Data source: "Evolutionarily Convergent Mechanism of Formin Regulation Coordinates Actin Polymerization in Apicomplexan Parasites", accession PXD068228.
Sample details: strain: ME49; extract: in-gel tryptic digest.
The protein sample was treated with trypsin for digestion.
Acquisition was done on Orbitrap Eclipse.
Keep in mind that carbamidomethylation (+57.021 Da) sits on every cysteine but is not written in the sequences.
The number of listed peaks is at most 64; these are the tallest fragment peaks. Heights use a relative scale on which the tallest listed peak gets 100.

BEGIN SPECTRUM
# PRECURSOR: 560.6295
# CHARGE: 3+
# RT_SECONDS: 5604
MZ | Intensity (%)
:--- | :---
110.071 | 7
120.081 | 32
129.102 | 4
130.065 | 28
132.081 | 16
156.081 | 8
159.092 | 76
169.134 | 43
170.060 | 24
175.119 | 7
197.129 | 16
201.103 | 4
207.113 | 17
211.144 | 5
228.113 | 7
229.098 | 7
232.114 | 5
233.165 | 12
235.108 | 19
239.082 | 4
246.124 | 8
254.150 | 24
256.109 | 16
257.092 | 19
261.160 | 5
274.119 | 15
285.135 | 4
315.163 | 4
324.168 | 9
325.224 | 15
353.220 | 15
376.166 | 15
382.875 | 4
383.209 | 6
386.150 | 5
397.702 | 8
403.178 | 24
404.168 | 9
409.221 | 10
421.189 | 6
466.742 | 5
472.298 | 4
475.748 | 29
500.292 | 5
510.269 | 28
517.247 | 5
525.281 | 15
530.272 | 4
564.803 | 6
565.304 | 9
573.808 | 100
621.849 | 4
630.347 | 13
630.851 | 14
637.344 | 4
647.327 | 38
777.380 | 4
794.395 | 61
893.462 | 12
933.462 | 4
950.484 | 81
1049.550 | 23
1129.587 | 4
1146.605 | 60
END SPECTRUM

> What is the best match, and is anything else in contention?
1. WSFLPVGVFHTAYR (prob. 99%)

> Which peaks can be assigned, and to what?
110.07 H immonium, 120.08 F immonium, 159.09 W immonium, 169.13 PV-CO internal, 175.12 y1+, 197.13 PV internal, 207.11 SF-CO internal, 211.14 LP internal, 233.17 FL-CO internal, 235.11 SF internal, 246.12 a2+, 254.15 PVG internal, 256.11 b2-H2O+, 261.16 FL internal, 274.12 b2+, 285.14 FH internal, 315.16 y5-H2O++, 324.17 y5++, 353.22 PVGV internal, 397.70 y6++, 403.18 b3-H2O+, 409.22 y3+, 421.19 b3+, 466.74 y8-H2O++, 475.75 y8++, 510.27 y4+, 525.28 y9++, 564.80 y10-H2O++, 573.81 y10++, 630.35 y11++, 630.85 y11++ isotope, 637.34 PVGVFH internal, 647.33 y5+, 794.40 y6+, 893.46 y7+, 933.46 y8-NH3+, 950.48 y8+, 1049.55 y9+, 1129.59 y10-NH3+, 1146.61 y10+